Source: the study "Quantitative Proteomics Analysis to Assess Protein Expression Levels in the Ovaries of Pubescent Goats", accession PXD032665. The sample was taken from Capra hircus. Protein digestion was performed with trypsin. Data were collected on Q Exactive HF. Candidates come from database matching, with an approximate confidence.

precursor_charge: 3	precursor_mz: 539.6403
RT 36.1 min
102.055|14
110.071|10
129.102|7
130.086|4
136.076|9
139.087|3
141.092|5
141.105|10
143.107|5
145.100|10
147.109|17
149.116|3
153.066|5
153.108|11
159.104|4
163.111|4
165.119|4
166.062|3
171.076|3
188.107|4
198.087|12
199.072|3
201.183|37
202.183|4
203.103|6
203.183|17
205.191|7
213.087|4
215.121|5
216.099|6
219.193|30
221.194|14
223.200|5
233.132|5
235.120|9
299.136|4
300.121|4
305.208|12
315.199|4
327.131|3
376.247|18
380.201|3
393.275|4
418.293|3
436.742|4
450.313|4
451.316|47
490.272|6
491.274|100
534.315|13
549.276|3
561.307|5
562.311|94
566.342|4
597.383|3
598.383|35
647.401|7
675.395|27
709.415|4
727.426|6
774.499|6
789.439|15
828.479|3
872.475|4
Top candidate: [iTRAQ8plex]-ADAINTEFK[iTRAQ8plex]
Reliability: 0.99
Competing matches: none
Modified residues: an iTRAQ 8-plex tag on the N-terminus and an iTRAQ 8-plex tag on K9
Chemical formula: C58[13C]14H117N17[15N]2O22
Calculated monoisotopic mass: 1615.9031 Da
Mass error: -2.5 ppm
Intensity explained: 57%
Protein: Vimentin (VIM, A0A8C2RW95)
Position in protein: 103-111
Order taken from the database: none
Annotation: 102.055 [E immonium]; 198.087 [int NT-H2O]; 216.099 [int NT]; 305.208 [intact tag]; 376.247 [b1]; 451.316 [y1]; 491.274 [b2]; 534.315 [a3]; 562.311 [b3]; 598.383 [y2]; 647.401 [a4]; 675.395 [b4]; 709.415 [y3-H2O]; 727.426 [y3]; 789.439 [b5]; 828.479 [y4]; 872.475 [b6-H2O]